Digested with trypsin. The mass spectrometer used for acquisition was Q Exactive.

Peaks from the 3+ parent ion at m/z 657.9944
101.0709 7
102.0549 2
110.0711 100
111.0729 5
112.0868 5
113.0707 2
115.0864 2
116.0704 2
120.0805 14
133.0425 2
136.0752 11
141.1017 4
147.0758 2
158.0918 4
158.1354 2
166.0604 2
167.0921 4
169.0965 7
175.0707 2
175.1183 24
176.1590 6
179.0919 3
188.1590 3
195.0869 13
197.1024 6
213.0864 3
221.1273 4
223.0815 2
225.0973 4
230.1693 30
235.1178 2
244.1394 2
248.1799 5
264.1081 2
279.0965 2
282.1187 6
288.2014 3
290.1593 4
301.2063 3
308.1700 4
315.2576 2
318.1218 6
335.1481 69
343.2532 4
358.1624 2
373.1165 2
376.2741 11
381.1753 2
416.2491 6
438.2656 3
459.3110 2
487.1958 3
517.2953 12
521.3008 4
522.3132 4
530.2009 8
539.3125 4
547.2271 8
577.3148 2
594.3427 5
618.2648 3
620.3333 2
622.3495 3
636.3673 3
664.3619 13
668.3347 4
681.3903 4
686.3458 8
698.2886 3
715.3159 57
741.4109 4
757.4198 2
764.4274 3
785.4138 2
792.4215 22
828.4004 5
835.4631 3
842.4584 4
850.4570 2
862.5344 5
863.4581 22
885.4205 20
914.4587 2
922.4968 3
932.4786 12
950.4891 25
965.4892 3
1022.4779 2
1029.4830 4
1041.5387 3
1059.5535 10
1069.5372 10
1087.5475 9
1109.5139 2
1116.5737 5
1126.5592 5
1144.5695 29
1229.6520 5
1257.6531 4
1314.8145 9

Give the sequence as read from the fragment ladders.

A precursor at m/z 657.9944 with charge 3+ means a neutral mass of 1970.961 Da.

y series, read from the C-terminus, beginning at water plus a proton (19.018):
y1 175.1183: +156.1005 = R
y2 335.1481: +160.0298 = C(+57.02)
y4 547.2271: +212.0790 = possibly D + P
y5 618.2648: +71.0377 = A
y6 715.3159: +97.0511 = P
y7 828.4004: +113.0845 = L/I
y8 885.4205: +57.0201 = G
y9 1022.4779: +137.0574 = H
y10 1109.5139: +87.0360 = S
Interval from the last y ion to the full peptide (MH+): 862.45 = an unresolved gap

b ions: N-terminus first, starting mass one proton (1.007):
b1 416.2491: +415.2418 = W with the terminal +229.16
b2 517.2953: +101.0462 = T
b3 664.3619: +147.0666 = F
b4 792.4215: +128.0596 = Q
b5 863.4581: +71.0366 = A
b6 950.4891: +87.0310 = S
b7 1087.5475: +137.0584 = H
b8 1144.5695: +57.0220 = G
b9 1257.6531: +113.0836 = L/I

Together the steps give (tmt)-WTFQASHGLPA{212.0790}C(cam)R, with each open stretch written as its mass. Any L could be I.

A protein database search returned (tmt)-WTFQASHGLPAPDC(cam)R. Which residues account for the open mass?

The gap of 212.0790 is PD, calculated 212.080.
Its calculated mass is 1970.962 Da, and the precursor gives 1970.961.

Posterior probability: 99%
Fragment annotation:
- 101.0709: immonium Q
- 110.0711: immonium H
- 111.0729: immonium H 13C
- 112.0868: immonium R-NH3
- 120.0805: immonium F
- 133.0425: immonium C(cam)
- 141.1017: internal PA-CO
- 158.0918: y1-NH3
- 167.0921: internal HG-CO
- 169.0965: internal PA
- 175.1183: y1
- 195.0869: internal HG
- 197.1024: internal SH-CO
- 213.0864: internal PD
- 225.0973: internal SH
- 230.1693: whole tag
- 264.1081: internal SHG-H2O
- 282.1187: internal SHG
- 308.1700: internal HGL
- 318.1218: y2-NH3
- 335.1481: y2
- 358.1624: y6^2+
- 373.1165: internal PDC(cam)
- 381.1753: internal PAPD
- 416.2491: b1
- 517.2953: b2
- 530.2009: y4-NH3
- 547.2271: y4
- 618.2648: y5
- 636.3673: a3
- 664.3619: b3
- 698.2886: y6-NH3
- 715.3159: y6
- 764.4274: a4
- 792.4215: b4
- 828.4004: y7
- 835.4631: a5
- 863.4581: b5
- 885.4205: y8
- 922.4968: a6
- 932.4786: b6-H2O
- 950.4891: b6
- 1022.4779: y9
- 1059.5535: a7
- 1069.5372: b7-H2O
- 1087.5475: b7
- 1109.5139: y10
- 1116.5737: a8
- 1126.5592: b8-H2O
- 1144.5695: b8
- 1229.6520: a9
- 1257.6531: b9